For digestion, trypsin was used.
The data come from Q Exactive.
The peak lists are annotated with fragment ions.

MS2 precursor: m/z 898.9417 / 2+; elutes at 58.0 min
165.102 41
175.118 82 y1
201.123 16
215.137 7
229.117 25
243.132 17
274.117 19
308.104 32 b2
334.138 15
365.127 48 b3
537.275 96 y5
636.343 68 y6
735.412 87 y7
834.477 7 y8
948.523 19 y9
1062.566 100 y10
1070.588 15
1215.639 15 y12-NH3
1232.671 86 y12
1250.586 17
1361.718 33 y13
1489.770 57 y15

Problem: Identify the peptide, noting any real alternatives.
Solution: FC[+57.0215]GAEGINNVVVGSAFR, very high

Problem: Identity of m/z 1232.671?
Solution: The ion y12 accounts for m/z 1232.671: the last 12 residues (GINNVVVGSAFR), charge 1+.

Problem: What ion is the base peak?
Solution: At m/z 1062.566 the ion is y10, which denotes the last 10 residues (NNVVVGSAFR), charge 1+.